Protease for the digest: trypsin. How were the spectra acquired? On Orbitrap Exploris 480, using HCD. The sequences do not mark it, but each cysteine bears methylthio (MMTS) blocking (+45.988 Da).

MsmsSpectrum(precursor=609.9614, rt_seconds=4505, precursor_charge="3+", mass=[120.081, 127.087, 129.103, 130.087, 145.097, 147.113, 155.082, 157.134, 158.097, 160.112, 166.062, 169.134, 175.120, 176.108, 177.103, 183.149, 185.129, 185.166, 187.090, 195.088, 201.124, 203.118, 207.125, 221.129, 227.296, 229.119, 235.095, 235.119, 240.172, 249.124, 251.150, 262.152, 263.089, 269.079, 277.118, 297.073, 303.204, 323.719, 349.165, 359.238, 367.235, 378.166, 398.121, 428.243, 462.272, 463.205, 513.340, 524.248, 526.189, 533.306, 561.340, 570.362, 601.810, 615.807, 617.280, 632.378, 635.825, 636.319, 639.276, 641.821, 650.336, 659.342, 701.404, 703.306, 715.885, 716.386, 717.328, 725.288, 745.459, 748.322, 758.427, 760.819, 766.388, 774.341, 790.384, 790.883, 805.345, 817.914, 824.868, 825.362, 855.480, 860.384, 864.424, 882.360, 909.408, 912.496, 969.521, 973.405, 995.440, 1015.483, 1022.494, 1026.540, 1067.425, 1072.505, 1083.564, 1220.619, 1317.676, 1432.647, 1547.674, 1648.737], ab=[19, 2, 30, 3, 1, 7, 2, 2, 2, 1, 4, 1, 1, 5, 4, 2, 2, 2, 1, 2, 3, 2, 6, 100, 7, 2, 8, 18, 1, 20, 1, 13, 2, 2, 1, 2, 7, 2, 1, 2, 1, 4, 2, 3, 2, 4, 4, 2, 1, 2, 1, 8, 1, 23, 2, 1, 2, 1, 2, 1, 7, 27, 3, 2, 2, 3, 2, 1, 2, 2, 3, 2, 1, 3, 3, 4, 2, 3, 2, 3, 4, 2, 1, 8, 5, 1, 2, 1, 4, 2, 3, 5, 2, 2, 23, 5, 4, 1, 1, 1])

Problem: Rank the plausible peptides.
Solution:
  TFCIPHGGGGPGMGPIGVK (confidence 0.99)

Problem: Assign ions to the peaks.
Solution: {"221.129": "a2", "129.103": "y1-H2O", "659.342": "y15²⁺", "1083.564": "y13", "249.124": "b2", "120.081": "immonium F", "235.119": "internal PH", "570.362": "y6", "235.095": "internal CI-CO", "303.204": "y3", "147.113": "y1", "207.125": "internal PH-CO", "1026.540": "y12", "1220.619": "y14", "790.883": "y17²⁺ isotope", "855.480": "y9", "463.205": "internal PHGGGG", "1317.676": "y15", "513.340": "y5", "758.427": "y8", "428.243": "y9²⁺", "130.087": "y1-NH3", "790.384": "y17²⁺", "716.386": "y16²⁺ isotope", "701.404": "y7", "969.521": "y11", "263.089": "internal CI", "398.121": "b3", "155.082": "internal GP", "195.088": "internal HG", "297.073": "internal FC", "715.885": "y16²⁺", "269.079": "internal FC-CO", "127.087": "internal GP-CO", "912.496": "y10", "367.235": "internal PIGV", "349.165": "internal PHGG", "973.405": "b10"}

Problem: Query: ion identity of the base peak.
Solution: The peak at m/z 221.129 is a2: the first 2 residues (TF), charge 1+, minus CO.